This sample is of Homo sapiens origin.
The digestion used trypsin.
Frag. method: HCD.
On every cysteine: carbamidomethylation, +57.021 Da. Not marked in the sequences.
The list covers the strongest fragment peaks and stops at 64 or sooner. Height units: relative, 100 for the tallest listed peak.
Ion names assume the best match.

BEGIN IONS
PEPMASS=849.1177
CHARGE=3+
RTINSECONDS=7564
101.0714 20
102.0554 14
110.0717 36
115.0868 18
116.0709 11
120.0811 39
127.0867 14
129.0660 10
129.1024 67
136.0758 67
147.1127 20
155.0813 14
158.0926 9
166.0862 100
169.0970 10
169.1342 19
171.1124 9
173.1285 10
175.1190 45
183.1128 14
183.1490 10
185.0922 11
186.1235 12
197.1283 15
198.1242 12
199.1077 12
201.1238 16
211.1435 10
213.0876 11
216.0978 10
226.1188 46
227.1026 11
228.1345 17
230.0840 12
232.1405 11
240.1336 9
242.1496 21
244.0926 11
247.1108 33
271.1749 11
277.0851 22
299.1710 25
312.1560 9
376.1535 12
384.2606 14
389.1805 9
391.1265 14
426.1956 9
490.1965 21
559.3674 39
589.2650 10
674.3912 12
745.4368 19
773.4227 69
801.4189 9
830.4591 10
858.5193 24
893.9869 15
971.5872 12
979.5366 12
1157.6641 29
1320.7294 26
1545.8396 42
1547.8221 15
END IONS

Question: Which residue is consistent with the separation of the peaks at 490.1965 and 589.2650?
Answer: The residue matching the gap of 99.0685 is valine (V), residue mass 99.0684.

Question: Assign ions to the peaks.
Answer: 101.0714 immonium Q, 102.0554 immonium E, 136.0758 immonium Y, 158.0926 y1-NH3, 175.1190 y1, 183.1128 b2-CH4SO, 228.1345 internal GLG, 242.1496 internal LGA, 247.1108 b2, 299.1710 internal GLGA, 312.1560 b3-CH4SO, 376.1535 b3, 389.1805 internal PQY, 391.1265 internal M(+15.99)EN, 426.1956 b4-CH4SO, 490.1965 b4, 559.3674 y4, 589.2650 b5, 674.3912 y5, 745.4368 y6, 773.4227 y13++, 858.5193 y7, 893.9869 y16++, 1157.6641 y10, 1320.7294 y11, 1545.8396 y13

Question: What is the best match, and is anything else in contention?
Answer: VM(+15.99)ENVGLGALPQYGELLADKQKR - 0.99

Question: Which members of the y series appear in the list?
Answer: y1, y4, y5, y6, y7, y10, y11, y13 and y16.

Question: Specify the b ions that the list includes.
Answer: b2, b3, b4 and b5.

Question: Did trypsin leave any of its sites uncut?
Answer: 2 skipped, after K20 and K22.